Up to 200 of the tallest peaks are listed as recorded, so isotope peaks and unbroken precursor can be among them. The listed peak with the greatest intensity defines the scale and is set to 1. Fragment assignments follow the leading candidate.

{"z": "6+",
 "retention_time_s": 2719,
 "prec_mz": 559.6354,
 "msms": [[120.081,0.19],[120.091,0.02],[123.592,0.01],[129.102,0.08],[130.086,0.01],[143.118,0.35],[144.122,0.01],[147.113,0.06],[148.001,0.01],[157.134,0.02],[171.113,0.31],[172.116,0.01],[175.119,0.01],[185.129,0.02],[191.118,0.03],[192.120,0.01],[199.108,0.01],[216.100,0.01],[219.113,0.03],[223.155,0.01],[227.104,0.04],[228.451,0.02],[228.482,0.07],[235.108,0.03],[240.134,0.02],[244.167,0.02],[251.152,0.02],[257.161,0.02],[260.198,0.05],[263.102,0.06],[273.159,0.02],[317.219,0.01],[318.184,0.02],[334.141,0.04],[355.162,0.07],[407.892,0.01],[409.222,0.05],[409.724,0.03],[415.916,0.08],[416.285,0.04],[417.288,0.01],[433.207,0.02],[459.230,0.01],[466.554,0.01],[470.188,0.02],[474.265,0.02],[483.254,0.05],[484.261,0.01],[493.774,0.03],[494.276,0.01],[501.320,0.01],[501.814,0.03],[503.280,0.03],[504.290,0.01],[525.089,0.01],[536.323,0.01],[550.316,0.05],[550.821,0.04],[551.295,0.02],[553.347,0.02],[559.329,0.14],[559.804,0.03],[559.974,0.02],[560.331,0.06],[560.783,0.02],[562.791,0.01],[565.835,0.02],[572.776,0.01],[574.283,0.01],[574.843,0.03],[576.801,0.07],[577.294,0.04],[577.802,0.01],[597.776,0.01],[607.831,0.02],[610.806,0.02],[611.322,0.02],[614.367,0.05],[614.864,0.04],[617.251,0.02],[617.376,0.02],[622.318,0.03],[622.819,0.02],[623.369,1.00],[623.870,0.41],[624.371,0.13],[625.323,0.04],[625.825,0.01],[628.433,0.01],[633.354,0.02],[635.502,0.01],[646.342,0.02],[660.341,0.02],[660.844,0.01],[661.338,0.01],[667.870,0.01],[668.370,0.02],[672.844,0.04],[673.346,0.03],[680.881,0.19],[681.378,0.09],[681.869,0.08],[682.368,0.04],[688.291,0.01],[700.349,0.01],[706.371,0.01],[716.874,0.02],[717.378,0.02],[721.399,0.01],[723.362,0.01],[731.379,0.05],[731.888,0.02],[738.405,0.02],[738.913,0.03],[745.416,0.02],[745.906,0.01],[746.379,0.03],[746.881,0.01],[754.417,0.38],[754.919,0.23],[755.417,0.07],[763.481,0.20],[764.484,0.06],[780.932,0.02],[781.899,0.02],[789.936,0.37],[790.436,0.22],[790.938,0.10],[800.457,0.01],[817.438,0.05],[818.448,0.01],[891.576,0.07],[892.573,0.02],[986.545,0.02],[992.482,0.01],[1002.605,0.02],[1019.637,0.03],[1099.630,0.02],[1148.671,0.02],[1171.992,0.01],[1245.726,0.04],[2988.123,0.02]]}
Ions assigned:
120.081  Imm-F
129.102  y1-H2O
130.086  y1-NH3
147.113  y1
244.167  y2
318.184  b6-H2O++
409.222  y8++
409.724  y8++ isotope
562.791  y11-NH3++
576.801  b10++
611.322  y12-NH3++
625.323  b11++
625.825  b11++ isotope
633.354  y6
667.870  y13-H2O++
668.370  y13-H2O++ isotope
681.869  b12++
682.368  b12++ isotope
738.405  b13++
738.913  b13++ isotope
800.457  b7
817.438  y8
818.448  y8 isotope
Top hit: GPLRQTFTHNPLLQPGKDNPPNIPSSSSKPK
P(correct): 90%
Could also be: none found
Elemental formula: C148H238N44O45 | Calculated mass: 3351.7688 Da | Error: -0.0 ppm | Bonds covered: 9 of 30 | Protein: Mitochondrial inner membrane protein OXA1L (OXA1L, Q15070) | Species: Homo sapiens | Measured neutral mass: 3351.769 Da | Order not fixed by the main ion series: G1-F7, T8-N10, Q14-I23, P24-S25, S26-K29
Further peaks fit a co-eluting peptide: VAFDPEQKPLHGVLK [z=3] - b2 171.113, y2 260.198, y4 416.285, b4 433.207, y5 553.347, y7 763.481, y8 891.576, y9 1019.637, y10 1148.671, y11 1245.726

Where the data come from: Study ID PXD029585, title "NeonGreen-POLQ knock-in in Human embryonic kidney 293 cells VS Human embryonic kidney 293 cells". Origin (species): Homo sapiens. Conditions of this sample: strain: HEK-293T; material: nuclear extract; extract: mNeonGreen-Trap immunoprecipitation. Proteins were cut into peptides with trypsin. Fragmentation was carried out by HCD, with Orbitrap Exploris 480 as the instrument.